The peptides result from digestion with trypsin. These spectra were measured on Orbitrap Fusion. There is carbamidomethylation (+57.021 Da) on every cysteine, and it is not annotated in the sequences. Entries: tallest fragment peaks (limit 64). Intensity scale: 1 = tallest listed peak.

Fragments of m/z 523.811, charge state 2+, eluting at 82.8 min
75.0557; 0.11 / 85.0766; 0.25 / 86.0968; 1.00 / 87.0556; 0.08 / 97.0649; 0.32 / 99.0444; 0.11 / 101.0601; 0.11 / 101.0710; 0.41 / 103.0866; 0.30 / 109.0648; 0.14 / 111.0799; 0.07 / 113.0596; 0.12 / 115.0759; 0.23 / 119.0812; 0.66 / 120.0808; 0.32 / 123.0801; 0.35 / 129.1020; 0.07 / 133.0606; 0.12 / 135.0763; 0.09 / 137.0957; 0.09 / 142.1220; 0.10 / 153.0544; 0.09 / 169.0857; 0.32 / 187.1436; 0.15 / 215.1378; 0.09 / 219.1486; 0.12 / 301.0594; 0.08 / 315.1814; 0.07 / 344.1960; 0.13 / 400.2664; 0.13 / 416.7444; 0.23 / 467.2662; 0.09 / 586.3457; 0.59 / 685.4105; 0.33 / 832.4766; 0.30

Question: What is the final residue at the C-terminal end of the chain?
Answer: That is arginine (R).

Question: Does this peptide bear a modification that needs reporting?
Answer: No, none to report.

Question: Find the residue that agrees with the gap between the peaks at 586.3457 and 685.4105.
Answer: Difference 99.0648, in line with valine (V) (residue mass 99.0684).

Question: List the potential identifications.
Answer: ITFVWKPR - confident, 99%

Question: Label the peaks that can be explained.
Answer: 86.0968 imm(L/I); 120.0808 imm(F); 187.1436 a2; 215.1378 b2; 315.1814 internal-WK; 344.1960 b3-H2O; 400.2664 y3; 416.7444 y6++; 467.2662 y7++; 586.3457 y4; 685.4105 y5; 832.4766 y6

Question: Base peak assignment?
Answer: The peak at m/z 86.0968 comes from imm(L/I), that is, the immonium ion of leucine or isoleucine.

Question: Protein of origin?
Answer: Uncharacterized protein (CHLRE_07g331750v5, A8IGZ3), residues 113 to 120.

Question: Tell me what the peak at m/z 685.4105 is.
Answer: That peak, m/z 685.4105, is y5: the last 5 residues (VWKPR), charge 1+.